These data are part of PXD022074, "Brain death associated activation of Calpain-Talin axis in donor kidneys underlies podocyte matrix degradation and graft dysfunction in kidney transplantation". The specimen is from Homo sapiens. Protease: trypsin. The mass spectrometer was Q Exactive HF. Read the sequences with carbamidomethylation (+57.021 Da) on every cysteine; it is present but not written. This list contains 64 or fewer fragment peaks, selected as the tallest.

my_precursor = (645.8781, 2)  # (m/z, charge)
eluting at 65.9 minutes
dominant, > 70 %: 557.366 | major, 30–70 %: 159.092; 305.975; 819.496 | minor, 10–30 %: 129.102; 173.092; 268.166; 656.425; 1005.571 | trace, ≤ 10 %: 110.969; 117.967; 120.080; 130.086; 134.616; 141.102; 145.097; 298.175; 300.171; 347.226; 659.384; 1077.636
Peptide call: ATLWYVPLSLK
Probability: 99%
Mods: none | Elemental formula: C64H99N13O15 | Theoretical neutral mass: 1289.7384 Da | Share of listed intensity explained: 78% | Source protein: Cytosolic acyl coenzyme A thioester hydrolase (ACOT7, O00154) | Location: 158-168 | Organism: Homo sapiens | Residues whose order the peaks leave open: A1-T2, P7-L8, S9-K11
Explained peaks:
m/z 129.102: y1-H2O
m/z 130.086: y1-NH3
m/z 145.097: a2
m/z 159.092: immonium W
m/z 173.092: b2
m/z 268.166: b3-H2O
m/z 298.175: int(PLS)
m/z 300.171: int(LW)
m/z 347.226: y3
m/z 557.366: y5
m/z 656.425: y6
m/z 819.496: y7
m/z 1005.571: y8